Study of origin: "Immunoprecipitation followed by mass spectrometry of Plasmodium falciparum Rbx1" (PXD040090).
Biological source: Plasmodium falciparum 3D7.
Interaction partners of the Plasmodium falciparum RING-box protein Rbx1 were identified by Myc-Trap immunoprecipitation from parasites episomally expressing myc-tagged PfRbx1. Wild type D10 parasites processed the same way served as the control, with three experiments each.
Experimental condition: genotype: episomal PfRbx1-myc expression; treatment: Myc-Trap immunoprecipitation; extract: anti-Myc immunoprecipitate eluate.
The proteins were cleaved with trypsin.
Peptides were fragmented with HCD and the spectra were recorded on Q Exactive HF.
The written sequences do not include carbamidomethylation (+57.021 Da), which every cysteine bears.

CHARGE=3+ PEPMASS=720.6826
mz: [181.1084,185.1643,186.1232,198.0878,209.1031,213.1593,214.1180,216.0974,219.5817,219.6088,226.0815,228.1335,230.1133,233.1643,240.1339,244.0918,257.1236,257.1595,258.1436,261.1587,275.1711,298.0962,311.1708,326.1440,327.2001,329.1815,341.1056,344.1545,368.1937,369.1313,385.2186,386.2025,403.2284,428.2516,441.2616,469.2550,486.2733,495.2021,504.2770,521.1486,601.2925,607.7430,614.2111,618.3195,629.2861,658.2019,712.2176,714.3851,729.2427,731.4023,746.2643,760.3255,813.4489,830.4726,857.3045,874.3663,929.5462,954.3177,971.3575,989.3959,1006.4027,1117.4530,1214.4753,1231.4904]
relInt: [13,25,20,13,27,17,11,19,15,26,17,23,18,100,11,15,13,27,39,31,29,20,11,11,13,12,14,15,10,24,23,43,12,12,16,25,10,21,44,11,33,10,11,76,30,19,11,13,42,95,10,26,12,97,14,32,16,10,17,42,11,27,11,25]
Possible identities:
#1 FIAHCMNDQNVVINTQQK | very high, 99%
Elemental formula: C91H146N28O29S2; Precursor mass error: +0.4 ppm; Share of listed intensity explained: 83%; Cleavages seen: 14 of 17; Protein: Hydroxymethyldihydropterin pyrophosphokinase-dihydropteroate synthase (PF3D7_0810800, Q8IAU3); Protein positions: 611-628; Species: Plasmodium falciparum; Residues the ladder does not order: F1-I2, A3-H4, Q17-K18
Matched peaks: 275.1711 y2; 403.2284 y3; 504.2770 y4; 618.3195 y5; 731.4023 y6; 830.4726 y7; 929.5462 y8; 261.1587 b2; 469.2550 b4; 629.2861 b5; 760.3255 b6; 874.3663 b7; 989.3959 b8; 495.2021 b8^2; 1117.4530 b9; 1231.4904 b10; 257.1595 y2-18; 258.1436 y2-17; 385.2186 y3-18; 386.2025 y3-17; 601.2925 y5-17; 813.4489 y7-17; 1214.4753 b10-17; 607.7430 b10-17^2; 233.1643 a2; 441.2616 a4; 181.1084 internal-AH-28; 185.1643 internal-VI-28; 186.1232 internal-NV-28; 198.0878 internal-NT-18; 209.1031 internal-AH; 213.1593 internal-VI; 214.1180 internal-NV; 216.0974 internal-NT; 228.1335 internal-IN; 230.1133 internal-TQ; 244.0918 internal-DQ; 257.1236 internal-QQ; 298.0962 internal-HC; 311.1708 internal-INT-18; 326.1440 internal-NTQ-18; 327.2001 internal-VIN; 329.1815 internal-INT; 344.1545 internal-NTQ; 369.1313 internal-AHC; 428.2516 internal-VINT; 521.1486 internal-CMND